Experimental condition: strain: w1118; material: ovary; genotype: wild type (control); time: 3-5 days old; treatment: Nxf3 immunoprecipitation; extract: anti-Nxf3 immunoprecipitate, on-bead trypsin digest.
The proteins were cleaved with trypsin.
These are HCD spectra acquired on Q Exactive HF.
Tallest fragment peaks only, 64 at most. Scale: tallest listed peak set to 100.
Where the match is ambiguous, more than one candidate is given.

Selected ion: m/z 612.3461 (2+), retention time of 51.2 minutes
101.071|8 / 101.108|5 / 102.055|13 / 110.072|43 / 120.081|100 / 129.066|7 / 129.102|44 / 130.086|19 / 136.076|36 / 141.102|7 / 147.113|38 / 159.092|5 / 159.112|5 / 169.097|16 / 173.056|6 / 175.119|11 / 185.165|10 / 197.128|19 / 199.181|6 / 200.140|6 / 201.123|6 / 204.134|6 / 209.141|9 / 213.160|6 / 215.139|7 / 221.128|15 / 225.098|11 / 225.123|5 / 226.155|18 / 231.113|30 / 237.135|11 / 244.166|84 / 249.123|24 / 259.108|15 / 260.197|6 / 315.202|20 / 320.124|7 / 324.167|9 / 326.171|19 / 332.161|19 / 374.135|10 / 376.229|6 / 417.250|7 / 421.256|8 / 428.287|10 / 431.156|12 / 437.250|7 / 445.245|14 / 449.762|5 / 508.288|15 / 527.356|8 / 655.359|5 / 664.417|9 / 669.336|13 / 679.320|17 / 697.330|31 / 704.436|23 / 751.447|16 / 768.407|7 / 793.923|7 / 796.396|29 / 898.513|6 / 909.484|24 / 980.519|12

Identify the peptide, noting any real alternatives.
[Gln->pyro-Glu]-QITFSHVLAPK (99%)

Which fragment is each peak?
immonium Q = 101.071, immonium K = 101.108, immonium H = 110.072, immonium F = 120.081, y1-H2O = 129.102, y1-NH3 = 130.086, internal AP-CO = 141.102, y1 = 147.113, internal AP = 169.097, internal VL-CO = 185.165, a2 = 197.128, internal HV-CO = 209.141, internal VL = 213.160, internal IT = 215.139, internal TF-CO = 221.128, internal SH = 225.098, b2 = 225.123, y2-H2O = 226.155, internal TF-H2O = 231.113, internal HV = 237.135, y2 = 244.166, internal TF = 249.123, y3 = 315.202, internal SHV = 324.167, b3 = 326.171, y7(2+) = 376.229, internal HVLA = 421.256, y4 = 428.287, internal SHVL = 437.250, y8(2+) = 449.762, y5 = 527.356, y6 = 664.417, a6 = 669.336, b6-H2O = 679.320, b6 = 697.330, y7 = 751.447, a7 = 768.407, b7 = 796.396, y8 = 898.513, b8 = 909.484, b9 = 980.519

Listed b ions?
b2, b3, b6, b7, b8 and b9.